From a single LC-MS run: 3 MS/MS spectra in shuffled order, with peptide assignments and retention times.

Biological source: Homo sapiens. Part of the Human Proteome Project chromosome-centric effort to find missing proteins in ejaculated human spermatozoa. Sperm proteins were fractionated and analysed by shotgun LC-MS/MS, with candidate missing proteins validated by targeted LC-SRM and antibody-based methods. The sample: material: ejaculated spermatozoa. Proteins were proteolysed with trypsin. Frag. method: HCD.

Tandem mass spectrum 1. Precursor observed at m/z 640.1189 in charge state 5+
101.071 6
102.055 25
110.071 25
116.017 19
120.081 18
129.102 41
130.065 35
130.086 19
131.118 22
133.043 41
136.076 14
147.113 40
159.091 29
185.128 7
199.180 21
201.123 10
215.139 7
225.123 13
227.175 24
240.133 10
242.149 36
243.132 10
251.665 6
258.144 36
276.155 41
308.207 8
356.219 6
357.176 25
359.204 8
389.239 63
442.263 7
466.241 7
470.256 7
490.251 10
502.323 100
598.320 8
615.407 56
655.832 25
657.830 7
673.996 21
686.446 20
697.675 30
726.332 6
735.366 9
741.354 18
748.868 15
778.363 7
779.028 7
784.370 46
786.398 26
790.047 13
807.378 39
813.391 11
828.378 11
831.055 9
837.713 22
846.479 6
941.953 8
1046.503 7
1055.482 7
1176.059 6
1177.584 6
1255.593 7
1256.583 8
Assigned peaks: 147.113 = y1 +K | 276.155 = y2 +E | 389.239 = y3 +L | 502.323 = y4 +L | 251.665 = y4^2 | 615.407 = y5 +L | 308.207 = y5^2 | 686.446 = y6 +A | 846.479 = y7 +C[Carbamidomethyl] | 1177.584 = y10 +AME | 657.830 = y11^2 +H | 786.398 = y14^2 +SGL | 242.149 = b2 +LQ | 357.176 = b3 +D | 470.256 = b4 +I | 598.320 = b10^2 | 655.832 = b11^2 +D | 748.868 = b12^2 +W | 813.391 = b13^2 +E | 941.953 = b16^2 +SGL | 673.996 = b17^3 +H | 697.675 = b18^3 +A | 741.354 = b19^3 +M | 1176.059 = b20^2 +E | 784.370 = b20^3 | 837.713 = b21^3 +C[Carbamidomethyl] | 129.102 = y1-H2O | 130.086 = y1-NH3 | 258.144 = y2-H2O | 225.123 = b2-NH3 | 442.263 = a4 | 185.128 = int AL | 199.180 = int LL-CO | 215.139 = int LE-CO | 227.175 = int LL | 243.132 = int LE | 356.219 = int LLE | 101.071 = imm Q | 102.055 = imm E | 110.071 = imm H | 133.043 = imm C(cam) | 159.091 = imm W
Peptide call: LQDIKKPEQDDWESGLHAMEC[Carbamidomethyl]ALLLEK (prob. 99%)
Recorded at 69.6 min

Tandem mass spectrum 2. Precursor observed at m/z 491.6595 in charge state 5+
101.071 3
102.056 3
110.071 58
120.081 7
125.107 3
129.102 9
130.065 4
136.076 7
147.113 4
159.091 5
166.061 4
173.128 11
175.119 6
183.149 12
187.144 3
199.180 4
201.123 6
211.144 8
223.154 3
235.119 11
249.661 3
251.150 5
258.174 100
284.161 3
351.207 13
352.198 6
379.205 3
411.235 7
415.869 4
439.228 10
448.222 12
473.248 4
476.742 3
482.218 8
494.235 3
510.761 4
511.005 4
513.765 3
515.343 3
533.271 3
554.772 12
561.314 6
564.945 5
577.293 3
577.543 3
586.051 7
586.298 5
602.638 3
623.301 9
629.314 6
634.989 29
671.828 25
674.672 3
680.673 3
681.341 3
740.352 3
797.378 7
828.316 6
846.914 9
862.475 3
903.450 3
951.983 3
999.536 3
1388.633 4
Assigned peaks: 175.119 = y1 +R | 515.343 = y4 +LRA | 258.174 = y4^2 | 351.207 = y6^2 +AD | 554.772 = y9^2 +YED | 623.301 = y10^2 +H | 415.869 = y10^3 | 671.828 = y11^2 +P | 448.222 = y11^3 | 740.352 = y12^2 +H | 797.378 = y13^2 +N | 846.914 = y14^2 +V | 564.945 = y14^3 | 903.450 = y15^2 +I | 602.638 = y15^3 | 951.983 = y16^2 +P | 634.989 = y16^3 | 680.673 = y17^3 +H | 201.123 = b2 +LS | 249.661 = y4-NH3^2 | 284.161 = b3-H2O | 173.128 = a2 | 183.149 = int PI-CO | 211.144 = int PI | 223.154 = int LH-CO | 235.119 = int HP | 251.150 = int LH | 352.198 = int TLH | 439.228 = int STLH | 561.314 = int PIVNH | 102.056 = imm E | 110.071 = imm H | 136.076 = imm Y
Peptide call: LSTLHPIVNHPHYEDADLRAR (prob. 99%)
Recorded at 37.3 min

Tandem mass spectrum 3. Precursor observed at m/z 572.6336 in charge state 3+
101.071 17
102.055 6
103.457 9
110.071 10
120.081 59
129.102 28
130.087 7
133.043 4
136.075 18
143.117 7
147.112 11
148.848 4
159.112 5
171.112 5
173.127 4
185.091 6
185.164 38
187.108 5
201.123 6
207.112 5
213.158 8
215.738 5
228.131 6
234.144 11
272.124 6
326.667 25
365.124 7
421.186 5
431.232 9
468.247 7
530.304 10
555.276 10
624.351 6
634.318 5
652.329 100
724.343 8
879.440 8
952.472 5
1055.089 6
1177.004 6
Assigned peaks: 147.112 = y1 +K | 234.144 = y2 +S | 468.247 = y4 +SF | 555.276 = y5 +S | 652.329 = y6 +P | 326.667 = y6^2 | 879.440 = y8 +NL | 213.158 = b2 +VL | 724.343 = b6 | 129.102 = y1-H2O | 130.087 = y1-NH3 | 634.318 = y6-H2O | 431.232 = y8-H2O^2 | 185.164 = a2 | 143.117 = int LG-CO | 171.112 = int LG | 185.091 = int PS | 228.131 = int LN | 272.124 = int PSS | 365.124 = int GFC[Carbamidomethyl] | 421.186 = int C[Carbamidomethyl]FL | 120.081 = imm F | 133.043 = imm C(cam)
Peptide call: VLGFC[Carbamidomethyl]FLNLPSSFSK (prob. 99%)
Recorded at 76.9 min